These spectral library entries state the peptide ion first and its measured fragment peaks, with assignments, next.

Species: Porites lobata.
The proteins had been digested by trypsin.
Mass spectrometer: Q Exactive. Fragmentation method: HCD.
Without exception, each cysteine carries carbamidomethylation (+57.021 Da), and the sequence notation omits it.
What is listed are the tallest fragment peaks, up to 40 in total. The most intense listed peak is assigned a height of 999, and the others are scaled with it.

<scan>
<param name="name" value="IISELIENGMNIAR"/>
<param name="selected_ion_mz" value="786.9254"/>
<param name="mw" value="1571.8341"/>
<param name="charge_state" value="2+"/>
<mz_values>120.08 136.08 175.12 199.18 201.12 210.03 215.14 217.08 221.13 227.18 231.11 246.16 249.12 312.16 320.16 330.17 332.16 344.20 350.17 415.20 415.25 425.24 433.21 443.25 445.24 473.28 479.23 528.28 528.34 556.33 562.27 580.28 661.34 675.35 693.36 775.39 904.43 1017.51 1130.60 1346.67</mz_values>
<intensity_values>240 141 163 999 129 156 191 282 257 552 133 195 521 167 119 474 854 130 407 125 122 241 126 516 197 123 295 143 122 233 398 304 262 198 160 452 886 683 244 558</intensity_values>
<assignment>"" "" "y1" "a2" "internal IS" "" "" "internal SE" "" "b2" "" "y2" "" "internal ISE-18" "" "internal ISE" "" "" "" "" "a4" "b4-18" "" "b4" "" "y4" "" "" "a5" "b5" "" "" "y6" "" "" "y7" "y8" "y9" "y10" "y12"</assignment>
</scan>
Assignment confidence: 0.99